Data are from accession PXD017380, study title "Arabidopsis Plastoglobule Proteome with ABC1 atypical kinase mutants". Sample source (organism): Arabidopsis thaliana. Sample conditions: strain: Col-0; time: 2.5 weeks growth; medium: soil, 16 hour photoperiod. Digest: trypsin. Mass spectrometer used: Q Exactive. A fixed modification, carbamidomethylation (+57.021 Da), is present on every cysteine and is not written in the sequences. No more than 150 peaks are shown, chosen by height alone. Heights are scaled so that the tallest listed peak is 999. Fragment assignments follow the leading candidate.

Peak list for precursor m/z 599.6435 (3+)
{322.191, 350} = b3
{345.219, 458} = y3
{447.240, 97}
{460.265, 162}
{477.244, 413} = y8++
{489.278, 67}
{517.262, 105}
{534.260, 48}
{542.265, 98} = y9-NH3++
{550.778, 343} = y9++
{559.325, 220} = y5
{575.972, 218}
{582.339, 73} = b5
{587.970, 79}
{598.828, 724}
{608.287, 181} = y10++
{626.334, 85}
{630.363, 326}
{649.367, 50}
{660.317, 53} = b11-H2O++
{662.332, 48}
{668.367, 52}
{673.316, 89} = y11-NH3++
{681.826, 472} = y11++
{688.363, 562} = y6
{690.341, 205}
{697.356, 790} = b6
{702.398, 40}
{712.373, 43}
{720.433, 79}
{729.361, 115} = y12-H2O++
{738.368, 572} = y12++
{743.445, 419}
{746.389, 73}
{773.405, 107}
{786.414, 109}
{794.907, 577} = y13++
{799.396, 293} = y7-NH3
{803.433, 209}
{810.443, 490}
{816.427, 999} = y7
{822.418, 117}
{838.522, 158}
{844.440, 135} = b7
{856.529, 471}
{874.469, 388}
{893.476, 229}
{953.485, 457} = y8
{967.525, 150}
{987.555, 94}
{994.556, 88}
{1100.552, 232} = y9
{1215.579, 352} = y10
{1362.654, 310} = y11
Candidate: AHLLFDFHQEVDGLR
Confidence: 0.99
Alternative assignments: none in contention
Modified residues: none; Calculated mass: 1795.9006 Da; Precursor error: +4.5 ppm; Backbone bonds with an ion: 10 of 14; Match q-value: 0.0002; Protein's organism: Arabidopsis thaliana; Observed mass: 1795.909 Da; Residues whose order the peaks leave open: A1-H2, V11-D12, G13-R15